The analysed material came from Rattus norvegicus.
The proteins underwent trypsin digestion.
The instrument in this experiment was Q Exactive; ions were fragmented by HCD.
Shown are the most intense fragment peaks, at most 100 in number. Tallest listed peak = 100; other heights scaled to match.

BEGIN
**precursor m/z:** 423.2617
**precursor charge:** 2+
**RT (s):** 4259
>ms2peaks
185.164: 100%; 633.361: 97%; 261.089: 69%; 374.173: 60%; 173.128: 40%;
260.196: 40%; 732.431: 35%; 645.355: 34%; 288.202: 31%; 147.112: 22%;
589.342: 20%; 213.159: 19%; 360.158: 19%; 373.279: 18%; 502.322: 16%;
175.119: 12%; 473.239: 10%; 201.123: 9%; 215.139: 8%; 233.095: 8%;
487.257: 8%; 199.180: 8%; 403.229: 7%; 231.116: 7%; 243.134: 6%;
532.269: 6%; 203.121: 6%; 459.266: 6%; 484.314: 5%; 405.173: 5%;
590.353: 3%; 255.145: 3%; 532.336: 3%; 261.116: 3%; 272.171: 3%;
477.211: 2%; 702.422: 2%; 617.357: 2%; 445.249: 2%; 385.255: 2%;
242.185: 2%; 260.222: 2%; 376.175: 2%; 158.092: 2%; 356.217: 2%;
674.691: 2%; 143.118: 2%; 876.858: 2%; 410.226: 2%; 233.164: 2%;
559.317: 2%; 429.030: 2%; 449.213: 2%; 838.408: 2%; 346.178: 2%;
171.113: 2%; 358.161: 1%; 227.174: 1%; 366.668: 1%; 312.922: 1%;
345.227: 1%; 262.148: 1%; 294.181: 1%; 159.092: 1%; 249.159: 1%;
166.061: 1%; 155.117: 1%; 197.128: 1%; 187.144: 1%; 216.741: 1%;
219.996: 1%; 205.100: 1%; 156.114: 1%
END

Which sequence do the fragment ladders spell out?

The precursor's neutral mass is 844.509 Da, given m/z 423.2617 and charge 2+.

Here is the y series, read from the C-terminus and starting from water plus a proton (19.018):
y1 147.112: +128.094 = K
y2 260.196: +113.084 = L/I
y3 373.279: +113.083 = L/I
y4 502.322: +129.043 = E
y5 633.361: +131.039 = M
y6 732.431: +99.070 = V
Gap from the last y ion to MH+: 113.09 = L/I

b series, read from the N-terminus, beginning at a proton (1.007):
b2 213.159: +212.152 = a gap, perhaps L/I + V
b4 473.239: +260.080 = a gap, perhaps E + M
Taking water and the last b ion from MH+ leaves 354.27 = a gap, left open

Calculated mass 844.509 Da; matched peptide LVMEIIK. The steps do not tell L from I, so the letters chosen there are not shown by the ladders.

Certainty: confident
Fragment annotation:
ion	m/z
y1	147.112
y2	260.196
y3	373.279
y4	502.322
y5	633.361
y6	732.431
b2	213.159
b4	473.239
y2-H2O	242.185
y4-H2O	484.314
a2	185.164
a4	445.249
internal II-CO	199.180
internal VM-CO	203.121
internal EI-CO	215.139
internal II	227.174
internal VM	231.116
internal ME-CO	233.095
internal EI	243.134
internal ME	261.089
internal EII	356.217
internal VME	360.158
internal MEI	374.173
internal MEII	487.257